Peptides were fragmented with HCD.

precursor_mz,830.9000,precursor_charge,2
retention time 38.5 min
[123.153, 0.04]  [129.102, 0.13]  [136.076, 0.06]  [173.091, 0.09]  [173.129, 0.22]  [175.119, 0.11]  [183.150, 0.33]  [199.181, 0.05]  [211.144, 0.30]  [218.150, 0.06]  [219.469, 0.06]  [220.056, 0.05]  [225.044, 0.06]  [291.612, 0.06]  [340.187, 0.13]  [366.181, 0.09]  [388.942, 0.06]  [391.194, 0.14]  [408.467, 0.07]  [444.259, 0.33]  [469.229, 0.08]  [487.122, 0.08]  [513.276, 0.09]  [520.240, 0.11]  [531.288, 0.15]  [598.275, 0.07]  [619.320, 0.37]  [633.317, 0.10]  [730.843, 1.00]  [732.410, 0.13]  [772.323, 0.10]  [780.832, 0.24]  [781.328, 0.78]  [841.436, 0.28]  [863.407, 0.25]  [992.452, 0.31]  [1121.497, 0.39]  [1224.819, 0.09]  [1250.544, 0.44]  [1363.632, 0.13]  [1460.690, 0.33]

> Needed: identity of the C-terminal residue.
R, arginine.

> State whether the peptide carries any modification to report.
Yes, this peptide carries deamidation on Q7.

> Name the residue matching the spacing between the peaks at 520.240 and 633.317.
The spacing comes out at 113.077. That corresponds to leucine or isoleucine (L/I), residue mass 113.084.

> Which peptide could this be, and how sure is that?
TVPLEEQ[+0.9840]TELESER (confidence 99%)

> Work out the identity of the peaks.
173.13,a2
175.12,y1
183.15,internal PL-CO
211.14,internal PL
340.19,internal PLE
391.19,y3
469.23,internal PLEE
520.24,y4
598.28,internal PLEEQ[+0.9840]
633.32,y5
730.84,y12^2
863.41,y7
992.45,y8
1121.50,y9
1250.54,y10
1363.63,y11
1460.69,y12

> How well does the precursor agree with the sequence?
With a calculated m/z of 830.8992, the error comes to +0.9 ppm.